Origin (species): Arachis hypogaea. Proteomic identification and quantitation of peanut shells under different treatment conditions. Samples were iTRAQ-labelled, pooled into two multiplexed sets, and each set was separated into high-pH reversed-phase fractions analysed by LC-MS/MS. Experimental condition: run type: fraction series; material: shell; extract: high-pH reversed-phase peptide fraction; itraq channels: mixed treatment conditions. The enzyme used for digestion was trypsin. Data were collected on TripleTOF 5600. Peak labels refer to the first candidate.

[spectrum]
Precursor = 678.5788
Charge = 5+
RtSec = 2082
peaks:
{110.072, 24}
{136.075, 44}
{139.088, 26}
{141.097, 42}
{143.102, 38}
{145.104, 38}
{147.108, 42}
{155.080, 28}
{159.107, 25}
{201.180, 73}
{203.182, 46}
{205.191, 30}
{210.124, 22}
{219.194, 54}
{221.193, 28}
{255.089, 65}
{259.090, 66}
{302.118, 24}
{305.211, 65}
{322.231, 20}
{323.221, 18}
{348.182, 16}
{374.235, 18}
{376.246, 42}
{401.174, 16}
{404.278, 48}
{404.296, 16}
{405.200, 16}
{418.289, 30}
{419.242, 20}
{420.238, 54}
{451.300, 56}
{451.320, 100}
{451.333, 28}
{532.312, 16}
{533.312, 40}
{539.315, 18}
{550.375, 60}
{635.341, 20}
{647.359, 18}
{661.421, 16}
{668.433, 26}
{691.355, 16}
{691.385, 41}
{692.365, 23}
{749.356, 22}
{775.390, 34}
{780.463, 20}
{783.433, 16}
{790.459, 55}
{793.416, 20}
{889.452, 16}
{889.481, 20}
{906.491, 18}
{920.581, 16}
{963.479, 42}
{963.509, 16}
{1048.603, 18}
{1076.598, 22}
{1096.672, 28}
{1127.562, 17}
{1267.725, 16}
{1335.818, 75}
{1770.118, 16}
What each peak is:
305.211,whole tag
404.278,b1
451.320,y1
533.312,b2
550.375,y2
661.421,y3-H2O
668.433,b7^2
691.385,b4
780.463,y4
790.459,b5
1335.818,b7
What it could be:
* [iTRAQ8plex]-VETGVLK[iTRAQ8plex]PGM[Oxidation]VVTFGPTGLTTEVK[iTRAQ8plex] - 90%
Chemical formula: C132[13C]21H258N35[15N]3O44S | Calculated mass: 3387.9455 Da | Error: -25.9 ppm | Share of listed intensity explained: 26% | Measured neutral mass: 3387.858 Da | Order taken from the database: T3-G4, L6-K7, P8-T20, T21-E22